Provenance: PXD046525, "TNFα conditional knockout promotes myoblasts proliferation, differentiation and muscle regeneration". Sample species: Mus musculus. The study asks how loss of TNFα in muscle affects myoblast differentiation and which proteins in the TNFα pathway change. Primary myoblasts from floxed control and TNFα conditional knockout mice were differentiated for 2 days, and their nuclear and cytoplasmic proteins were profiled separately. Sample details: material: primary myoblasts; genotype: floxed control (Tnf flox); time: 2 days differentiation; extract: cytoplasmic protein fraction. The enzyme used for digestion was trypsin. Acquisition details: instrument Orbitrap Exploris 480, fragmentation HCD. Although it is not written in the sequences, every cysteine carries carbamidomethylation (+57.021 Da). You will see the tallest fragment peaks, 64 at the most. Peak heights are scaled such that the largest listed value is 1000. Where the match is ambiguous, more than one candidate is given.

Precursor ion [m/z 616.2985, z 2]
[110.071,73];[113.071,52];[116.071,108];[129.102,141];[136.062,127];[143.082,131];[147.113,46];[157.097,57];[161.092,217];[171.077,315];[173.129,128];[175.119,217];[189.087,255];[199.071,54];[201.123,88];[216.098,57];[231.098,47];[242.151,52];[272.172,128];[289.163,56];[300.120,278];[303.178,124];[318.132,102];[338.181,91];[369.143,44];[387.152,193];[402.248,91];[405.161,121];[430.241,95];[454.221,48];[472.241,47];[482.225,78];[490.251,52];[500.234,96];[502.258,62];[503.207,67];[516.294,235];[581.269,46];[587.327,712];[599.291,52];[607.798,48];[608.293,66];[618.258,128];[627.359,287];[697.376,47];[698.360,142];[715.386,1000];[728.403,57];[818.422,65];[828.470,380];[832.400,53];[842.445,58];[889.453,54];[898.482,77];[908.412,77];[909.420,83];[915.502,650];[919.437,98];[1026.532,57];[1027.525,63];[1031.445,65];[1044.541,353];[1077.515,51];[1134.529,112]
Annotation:
mz,ion
175.119,y1 +R
289.163,y2 +N
402.248,y3 +L
627.359,y5 +PQ
728.403,y6 +T
842.445,y7 +N
Candidates:
1. GMSNNTPQLNR (0.90)
Theoretical neutral mass: 1230.5775 Da | Mass error: +4.0 ppm | Share of listed intensity explained: 8% | Backbone bonds with an ion: 6 of 10 | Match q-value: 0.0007 | Species: Mus musculus | Neutral mass: 1230.582 Da
Probably co-isolated: STESLQANVQR, 2+, precursor 616.82. Ions: b2 189.087, y2 303.178, b3 318.132, b4 405.161, y4 516.294, y5 587.327, y6 715.386, y7 828.470, y8 915.502, y9 1044.541